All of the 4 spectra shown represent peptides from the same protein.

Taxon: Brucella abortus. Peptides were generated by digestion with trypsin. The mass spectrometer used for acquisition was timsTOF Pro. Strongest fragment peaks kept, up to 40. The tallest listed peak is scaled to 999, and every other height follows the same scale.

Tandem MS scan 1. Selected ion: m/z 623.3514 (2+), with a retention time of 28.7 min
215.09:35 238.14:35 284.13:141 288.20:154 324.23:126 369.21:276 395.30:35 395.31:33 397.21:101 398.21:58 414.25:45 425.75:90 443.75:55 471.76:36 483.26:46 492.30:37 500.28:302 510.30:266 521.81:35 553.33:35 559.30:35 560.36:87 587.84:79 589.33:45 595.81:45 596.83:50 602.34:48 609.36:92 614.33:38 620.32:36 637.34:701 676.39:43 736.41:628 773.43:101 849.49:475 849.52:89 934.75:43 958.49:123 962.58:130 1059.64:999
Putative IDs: {"ADPIIVHPDIR": 0.99}
Interpreted peaks:
215.09 35 unassigned
238.14 35 unassigned
284.13 141 b3
288.20 154 y2
324.23 126 internal-PII
369.21 276 a4
395.30 35 unassigned
395.31 33 unassigned
397.21 101 b4
398.21 58 unassigned
414.25 45 unassigned
425.75 90 unassigned
443.75 55 unassigned
471.76 36 unassigned
483.26 46 y4-NH3
492.30 37 unassigned
500.28 302 y4
510.30 266 b5
521.81 35 y9-NH3++
553.33 35 unassigned
559.30 35 unassigned
560.36 87 internal-PIIVH
587.84 79 y10++
589.33 45 unassigned
595.81 45 unassigned
596.83 50 unassigned
602.34 48 unassigned
609.36 92 b6
614.33 38 unassigned
620.32 36 y5-NH3
637.34 701 y5
676.39 43 unassigned
736.41 628 y6
773.43 101 unassigned
849.49 475 y7
849.52 89 unassigned
934.75 43 unassigned
958.49 123 b9
962.58 130 y8
1059.64 999 y9

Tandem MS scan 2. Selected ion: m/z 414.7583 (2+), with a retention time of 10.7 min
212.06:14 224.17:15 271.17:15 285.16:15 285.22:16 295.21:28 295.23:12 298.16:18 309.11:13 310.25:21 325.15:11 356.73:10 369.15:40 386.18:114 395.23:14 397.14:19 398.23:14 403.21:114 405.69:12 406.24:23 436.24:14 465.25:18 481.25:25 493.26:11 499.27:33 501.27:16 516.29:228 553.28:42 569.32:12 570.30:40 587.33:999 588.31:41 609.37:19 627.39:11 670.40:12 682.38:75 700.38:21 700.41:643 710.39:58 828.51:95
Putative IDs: {"KLALNGGR": 0.99}
Interpreted peaks:
212.06 14 unassigned
224.17 15 unassigned
271.17 15 unassigned
285.16 15 internal-LNG
285.22 16 a3
295.21 28 b3-H2O
295.23 12 unassigned
298.16 18 unassigned
309.11 13 unassigned
310.25 21 unassigned
325.15 11 unassigned
356.73 10 unassigned
369.15 40 unassigned
386.18 114 y4-NH3
395.23 14 unassigned
397.14 19 unassigned
398.23 14 unassigned
403.21 114 y4
405.69 12 unassigned
406.24 23 precursor-NH3++
436.24 14 unassigned
465.25 18 unassigned
481.25 25 unassigned
493.26 11 unassigned
499.27 33 y5-NH3
501.27 16 unassigned
516.29 228 y5
553.28 42 unassigned
569.32 12 unassigned
570.30 40 y6-NH3
587.33 999 y6
588.31 41 unassigned
609.37 19 unassigned
627.39 11 unassigned
670.40 12 unassigned
682.38 75 unassigned
700.38 21 unassigned
700.41 643 y7
710.39 58 unassigned
828.51 95 precursor

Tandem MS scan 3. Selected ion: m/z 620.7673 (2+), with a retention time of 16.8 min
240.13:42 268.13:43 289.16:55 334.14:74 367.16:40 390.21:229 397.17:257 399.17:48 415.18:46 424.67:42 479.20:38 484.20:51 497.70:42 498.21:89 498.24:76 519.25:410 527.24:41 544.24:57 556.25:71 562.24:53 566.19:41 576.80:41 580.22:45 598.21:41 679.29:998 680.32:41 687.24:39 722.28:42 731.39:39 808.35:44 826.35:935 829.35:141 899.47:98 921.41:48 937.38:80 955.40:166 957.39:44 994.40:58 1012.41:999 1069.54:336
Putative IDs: {"EVGEFC(+57.02)ETNR": 0.99}
Interpreted peaks:
240.13 42 unassigned
268.13 43 b3-H2O
289.16 55 y2
334.14 74 internal-GEF
367.16 40 unassigned
390.21 229 y3
397.17 257 b4-H2O
399.17 48 unassigned
415.18 46 b4
424.67 42 unassigned
479.20 38 unassigned
484.20 51 unassigned
497.70 42 y8-H2O++
498.21 89 unassigned
498.24 76 unassigned
519.25 410 y4
527.24 41 unassigned
544.24 57 b5-H2O
556.25 71 y9++
562.24 53 unassigned
566.19 41 internal-EFC(+57.02)E
576.80 41 unassigned
580.22 45 unassigned
598.21 41 unassigned
679.29 998 y5
680.32 41 unassigned
687.24 39 unassigned
722.28 42 b6
731.39 39 unassigned
808.35 44 y6-H2O
826.35 935 y6
829.35 141 unassigned
899.47 98 unassigned
921.41 48 unassigned
937.38 80 y7-H2O
955.40 166 y7
957.39 44 unassigned
994.40 58 y8-H2O
1012.41 999 y8
1069.54 336 unassigned

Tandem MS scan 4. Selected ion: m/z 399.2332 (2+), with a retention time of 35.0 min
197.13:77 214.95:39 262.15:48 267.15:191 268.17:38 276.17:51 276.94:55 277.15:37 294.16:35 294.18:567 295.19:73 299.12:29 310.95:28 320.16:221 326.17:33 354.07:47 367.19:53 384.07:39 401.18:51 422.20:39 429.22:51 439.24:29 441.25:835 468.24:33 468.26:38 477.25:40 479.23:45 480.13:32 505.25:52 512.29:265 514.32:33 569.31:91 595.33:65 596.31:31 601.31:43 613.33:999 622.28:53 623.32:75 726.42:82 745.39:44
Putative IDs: {"AITAFFK": 0.99}
Interpreted peaks:
197.13 77 unassigned
214.95 39 unassigned
262.15 48 unassigned
267.15 191 unassigned
268.17 38 b3-H2O
276.17 51 unassigned
276.94 55 unassigned
277.15 37 y2-NH3
294.16 35 unassigned
294.18 567 y2
295.19 73 unassigned
299.12 29 unassigned
310.95 28 unassigned
320.16 221 internal-TAF
326.17 33 unassigned
354.07 47 unassigned
367.19 53 unassigned
384.07 39 unassigned
401.18 51 unassigned
422.20 39 unassigned
429.22 51 unassigned
439.24 29 unassigned
441.25 835 y3
468.24 33 unassigned
468.26 38 unassigned
477.25 40 unassigned
479.23 45 unassigned
480.13 32 unassigned
505.25 52 unassigned
512.29 265 y4
514.32 33 unassigned
569.31 91 unassigned
595.33 65 y5-H2O
596.31 31 y5-NH3
601.31 43 unassigned
613.33 999 y5
622.28 53 unassigned
623.32 75 unassigned
726.42 82 y6
745.39 44 unassigned

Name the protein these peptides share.
3-methylmercaptopropionyl-CoA dehydrogenase (BruAb2_0437, Q578S3).

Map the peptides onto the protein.
ADPIIVHPDIR (337-347), KLALNGGR (455-462), AITAFFK (463-469), EVGEFCETNR (470-479).

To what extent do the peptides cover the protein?
Coverage by residue: 36 of 597 (6%).